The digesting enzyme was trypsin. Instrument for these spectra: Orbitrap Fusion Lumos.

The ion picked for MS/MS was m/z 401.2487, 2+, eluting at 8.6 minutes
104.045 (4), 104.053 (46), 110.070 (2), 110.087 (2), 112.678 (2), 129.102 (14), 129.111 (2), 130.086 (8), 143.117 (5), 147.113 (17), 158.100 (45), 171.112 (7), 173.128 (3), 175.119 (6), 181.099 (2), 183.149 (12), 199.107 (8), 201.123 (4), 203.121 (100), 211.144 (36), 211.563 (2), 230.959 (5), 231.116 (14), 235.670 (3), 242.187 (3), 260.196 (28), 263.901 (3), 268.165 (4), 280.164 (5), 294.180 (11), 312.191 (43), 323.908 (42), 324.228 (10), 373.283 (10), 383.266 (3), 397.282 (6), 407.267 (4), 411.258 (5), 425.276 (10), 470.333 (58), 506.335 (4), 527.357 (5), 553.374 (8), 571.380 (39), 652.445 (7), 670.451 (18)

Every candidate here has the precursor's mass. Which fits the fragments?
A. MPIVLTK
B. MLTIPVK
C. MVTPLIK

Answer: C
Series b and y, matched ions: 2 for A, 2 for B and 8 for C.

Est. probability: 99%
Assigned peaks: a2 203.12; y4 470.33; immonium M 104.05; internal-TPL 312.19; y5 571.38; internal-PL 211.14; y2 260.20; y6 670.45; y1 147.11; b2 231.12; y1-H2O 129.10; internal-PL-CO 183.15; internal-TPL-H2O 294.18; y3 373.28; internal-PLI 324.23; internal-TPLI 425.28; y5-H2O 553.37; y1-NH3 130.09; internal-TP 199.11; internal-TP-CO 171.11; y6-H2O 652.45; internal-VTPL 411.26; internal-VT 201.12; internal-VT-CO 173.13; y2-H2O 242.19; y4²⁺ 235.67; internal-TP-H2O 181.10